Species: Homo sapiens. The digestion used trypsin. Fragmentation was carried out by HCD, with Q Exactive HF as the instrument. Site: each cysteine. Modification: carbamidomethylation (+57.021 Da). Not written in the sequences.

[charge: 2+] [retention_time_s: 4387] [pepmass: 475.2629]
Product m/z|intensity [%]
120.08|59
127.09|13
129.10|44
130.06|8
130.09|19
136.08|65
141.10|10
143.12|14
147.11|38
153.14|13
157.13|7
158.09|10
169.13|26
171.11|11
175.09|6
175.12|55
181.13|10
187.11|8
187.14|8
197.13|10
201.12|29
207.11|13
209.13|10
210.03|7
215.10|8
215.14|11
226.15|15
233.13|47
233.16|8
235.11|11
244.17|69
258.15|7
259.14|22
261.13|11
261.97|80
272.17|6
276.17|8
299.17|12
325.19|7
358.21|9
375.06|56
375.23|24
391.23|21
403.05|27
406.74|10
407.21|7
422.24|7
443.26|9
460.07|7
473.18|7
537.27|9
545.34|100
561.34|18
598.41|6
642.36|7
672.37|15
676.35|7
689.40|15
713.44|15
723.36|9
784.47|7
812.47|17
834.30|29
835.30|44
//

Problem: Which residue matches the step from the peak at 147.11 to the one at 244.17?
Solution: The step is 97.06; proline (P) has residue mass 97.05 and matches it.

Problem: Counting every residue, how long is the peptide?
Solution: Length: 8 residues.

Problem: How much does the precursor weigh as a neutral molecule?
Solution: Neutral mass = 2 × (m/z − 1.00728) = 948.511 Da.

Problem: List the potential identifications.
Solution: M(+15.99)LQGIFPK
Chance of being right: 99%

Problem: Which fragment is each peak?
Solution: 120.08 imm F; 129.10 y1-H2O; 130.09 y1-NH3; 147.11 y1; 197.13 b2-CH4SO; 226.15 y2-H2O; 233.13 a2; 244.17 y2; 261.13 b2; 299.17 int LQG; 325.19 b3-CH4SO; 391.23 y3; 443.26 parent-CH4SO++; 561.34 y5; 642.36 b6-CH4SO; 672.37 y6-NH3; 689.40 y6

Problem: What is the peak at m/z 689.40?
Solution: The annotation at m/z 689.40 is y6, which stands for the last 6 residues (QGIFPK), charge 1+.

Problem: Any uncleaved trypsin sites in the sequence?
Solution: Missed sites: 0.

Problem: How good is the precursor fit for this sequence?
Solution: Using the theoretical m/z of 475.2624, one obtains an error of +1.0 ppm.